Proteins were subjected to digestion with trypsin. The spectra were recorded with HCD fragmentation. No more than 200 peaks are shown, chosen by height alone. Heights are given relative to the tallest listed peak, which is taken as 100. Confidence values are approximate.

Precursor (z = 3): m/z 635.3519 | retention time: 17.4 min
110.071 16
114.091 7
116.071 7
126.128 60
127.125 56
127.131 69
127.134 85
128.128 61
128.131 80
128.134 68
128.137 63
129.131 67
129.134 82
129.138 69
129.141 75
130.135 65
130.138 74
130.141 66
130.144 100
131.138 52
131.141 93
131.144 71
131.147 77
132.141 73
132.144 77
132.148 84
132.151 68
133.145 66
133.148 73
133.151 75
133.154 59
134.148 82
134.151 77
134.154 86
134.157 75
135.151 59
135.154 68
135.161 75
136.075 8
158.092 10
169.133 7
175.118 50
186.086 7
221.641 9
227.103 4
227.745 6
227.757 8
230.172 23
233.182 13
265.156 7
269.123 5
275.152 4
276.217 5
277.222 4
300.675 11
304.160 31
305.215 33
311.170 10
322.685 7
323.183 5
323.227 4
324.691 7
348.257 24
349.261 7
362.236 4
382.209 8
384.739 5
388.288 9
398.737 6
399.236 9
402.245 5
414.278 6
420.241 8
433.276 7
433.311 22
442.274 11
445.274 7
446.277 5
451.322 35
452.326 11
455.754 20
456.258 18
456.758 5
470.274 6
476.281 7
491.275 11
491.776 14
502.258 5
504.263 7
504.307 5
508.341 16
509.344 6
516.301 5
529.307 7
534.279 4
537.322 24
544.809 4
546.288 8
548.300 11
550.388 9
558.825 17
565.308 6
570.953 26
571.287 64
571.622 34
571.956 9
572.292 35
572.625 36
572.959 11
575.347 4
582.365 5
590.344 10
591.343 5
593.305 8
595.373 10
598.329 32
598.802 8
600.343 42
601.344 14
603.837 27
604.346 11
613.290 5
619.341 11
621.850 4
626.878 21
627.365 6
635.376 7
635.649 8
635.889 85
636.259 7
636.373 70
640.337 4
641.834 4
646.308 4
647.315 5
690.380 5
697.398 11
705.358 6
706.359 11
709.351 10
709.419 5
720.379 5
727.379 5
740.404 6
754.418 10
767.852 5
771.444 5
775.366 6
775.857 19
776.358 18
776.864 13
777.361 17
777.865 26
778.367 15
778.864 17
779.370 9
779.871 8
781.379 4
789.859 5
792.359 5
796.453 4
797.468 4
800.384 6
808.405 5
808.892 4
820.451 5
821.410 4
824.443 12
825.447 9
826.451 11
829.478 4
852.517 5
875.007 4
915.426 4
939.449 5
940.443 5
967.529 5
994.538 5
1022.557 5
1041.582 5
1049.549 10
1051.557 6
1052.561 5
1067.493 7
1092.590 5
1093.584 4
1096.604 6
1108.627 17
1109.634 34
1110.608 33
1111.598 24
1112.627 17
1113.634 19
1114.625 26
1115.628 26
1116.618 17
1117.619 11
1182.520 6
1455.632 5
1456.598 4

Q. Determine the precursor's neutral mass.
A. Neutral mass: 1903.034 Da; formula: (m/z − 1.00728) × 3.

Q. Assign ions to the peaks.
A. 110.07 immonium H | 126.13 tag reporter | 127.13 tag reporter | 127.13 tag reporter | 127.13 tag reporter | 128.13 tag reporter | 128.13 tag reporter | 128.13 tag reporter | 128.14 tag reporter | 129.13 tag reporter | 129.13 tag reporter | 129.14 tag reporter | 129.14 tag reporter | 130.14 tag reporter | 130.14 tag reporter | 130.14 tag reporter | 130.14 tag reporter | 131.14 tag reporter | 131.14 tag reporter | 131.14 tag reporter | 131.15 tag reporter | 132.14 tag reporter | 132.14 tag reporter | 132.15 tag reporter | 132.15 tag reporter | 133.15 tag reporter | 133.15 tag reporter | 133.15 tag reporter | 133.15 tag reporter | 134.15 tag reporter | 134.15 tag reporter | 134.15 tag reporter | 134.16 tag reporter | 135.15 tag reporter | 135.15 tag reporter | 135.16 tag reporter | 221.64 b1^2 | 265.16 b2^2 | 300.68 b3^2 | 305.22 intact tag | 311.17 PVN internal | 382.21 APVN internal | 398.74 b5^2 | 414.28 a1 | 433.31 y1-H2O | 442.27 b1 | 451.32 y1 | 452.33 y1 iso1 | 455.75 b6^2 | 456.26 b6^2 iso1 | 456.76 b6^2 iso2 | 491.28 b7^2 | 508.34 y2 | 509.34 y2 iso1 | 529.31 b2 | 546.29 y8-NH3^2 | 595.37 y3 | 598.33 b9^2 | 600.34 b3 | 601.34 b3 iso1 | 697.40 b4 | 709.42 y4 | 727.38 b12^2 | 796.45 b5 | 824.44 y5 | 825.45 y5 iso1 | 994.54 y7

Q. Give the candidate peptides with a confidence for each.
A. (+304.21)-HSAPVNAVDNSGK(+304.21)
Probability: 0.99